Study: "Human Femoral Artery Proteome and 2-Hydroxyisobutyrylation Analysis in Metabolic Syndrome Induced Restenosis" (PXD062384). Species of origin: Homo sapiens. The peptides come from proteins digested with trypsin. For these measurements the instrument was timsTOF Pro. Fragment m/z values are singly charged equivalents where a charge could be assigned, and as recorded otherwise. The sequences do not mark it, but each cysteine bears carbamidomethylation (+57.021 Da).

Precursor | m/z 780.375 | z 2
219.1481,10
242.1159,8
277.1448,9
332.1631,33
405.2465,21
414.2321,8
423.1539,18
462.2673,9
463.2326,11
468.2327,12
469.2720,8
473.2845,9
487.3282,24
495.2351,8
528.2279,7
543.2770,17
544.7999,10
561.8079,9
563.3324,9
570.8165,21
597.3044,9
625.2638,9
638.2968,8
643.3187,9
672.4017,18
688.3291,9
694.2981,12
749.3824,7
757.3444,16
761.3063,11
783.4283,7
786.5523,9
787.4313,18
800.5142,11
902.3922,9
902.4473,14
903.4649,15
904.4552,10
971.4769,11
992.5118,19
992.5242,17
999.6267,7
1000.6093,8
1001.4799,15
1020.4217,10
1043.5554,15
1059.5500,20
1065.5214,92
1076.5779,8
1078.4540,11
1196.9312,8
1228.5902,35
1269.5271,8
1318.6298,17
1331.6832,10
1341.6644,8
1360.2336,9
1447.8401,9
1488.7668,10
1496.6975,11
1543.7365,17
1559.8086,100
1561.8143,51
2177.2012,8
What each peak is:
487.3282 y4
672.4017 y6
787.4313 y7
902.4473 y8
1065.5214 y9
1228.5902 y10
1341.6644 y11
332.1631 b3
495.2351 b4
Top candidate: SMLYYDDGQNIIK (prob. 99%)
PTMs: none
Molecular formula: C69H106N16O23S
Calculated mass: 1558.7337 Da
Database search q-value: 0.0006
Protein: Inhibin beta A chain (INHBA, P08476)
Residues: 400-412
Taxon: Homo sapiens
Peptide ends: one end was not made by the enzyme
Order not shown by the fragments: S1-M2, G8-Q9, N10-K13